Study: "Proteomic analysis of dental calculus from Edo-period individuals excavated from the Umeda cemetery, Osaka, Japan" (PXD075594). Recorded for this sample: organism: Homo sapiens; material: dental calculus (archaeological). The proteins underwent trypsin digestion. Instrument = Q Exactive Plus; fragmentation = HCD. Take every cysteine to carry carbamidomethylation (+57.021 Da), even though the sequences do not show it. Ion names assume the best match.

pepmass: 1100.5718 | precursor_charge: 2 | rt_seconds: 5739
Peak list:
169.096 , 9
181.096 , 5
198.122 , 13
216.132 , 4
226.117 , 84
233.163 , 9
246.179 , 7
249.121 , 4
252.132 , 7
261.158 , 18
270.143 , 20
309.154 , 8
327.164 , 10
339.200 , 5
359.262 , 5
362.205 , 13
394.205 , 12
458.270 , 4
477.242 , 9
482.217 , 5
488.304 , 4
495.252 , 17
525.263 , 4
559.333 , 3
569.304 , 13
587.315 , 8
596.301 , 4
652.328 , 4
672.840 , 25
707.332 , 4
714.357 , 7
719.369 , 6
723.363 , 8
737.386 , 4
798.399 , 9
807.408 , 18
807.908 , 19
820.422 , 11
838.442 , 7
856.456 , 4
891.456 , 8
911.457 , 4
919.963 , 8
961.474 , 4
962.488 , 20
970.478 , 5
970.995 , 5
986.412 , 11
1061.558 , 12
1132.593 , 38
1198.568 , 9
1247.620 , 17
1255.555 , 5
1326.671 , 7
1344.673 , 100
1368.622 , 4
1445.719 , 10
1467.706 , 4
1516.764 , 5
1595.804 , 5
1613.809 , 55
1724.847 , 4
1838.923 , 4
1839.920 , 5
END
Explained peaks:
246.179: y2 +VK
359.262: y3 +I
488.304: y4 +E
719.369: y6 +CA
820.422: y7 +T
891.456: y8 +A
962.488: y9 +A
1061.558: y10 +V
1132.593: y11 +A
1247.620: y12 +D
1344.673: y13 +P
672.840: y13^2
1445.719: y14 +T
723.363: y14^2
1516.764: y15 +A
1613.809: y16 +P
807.408: y16^2
1838.923: y18 +PQ
919.963: y18^2
970.478: y19^2 +T
261.158: b2 +IF
362.205: b3 +T
587.315: b5 +PQ
856.456: b8 +PAT
1326.671: y13-18
714.357: y14-18^2
1595.804: y16-18
798.399: y16-18^2
1724.847: y17-17
911.457: y18-17^2
961.474: y19-18^2
569.304: b5-18
737.386: b7-18
838.442: b8-18
233.163: a2
169.096: internal PA
198.122: internal PQ-28
226.117: internal PQ
249.121: internal FT
252.132: internal PAT-18
270.143: internal PAT
309.154: internal TPQ-18
327.164: internal TPQ
394.205: internal PQPA
482.217: internal PATPD
495.252: internal PQPAT
525.263: internal PDAVAA
807.908: y16^2 13C
1839.920: y18 13C
Top hit: IFTPQPATPDAVAATCAEIVK (confident)
Modified residues: only the fixed ones
Chemical formula: C98H158N24O31S
Precursor error: +2.0 ppm
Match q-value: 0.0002
Precursor neutral mass: 2199.129 Da
Residues the ladder does not order: I1-F2, P4-Q5, C16-A17, V20-K21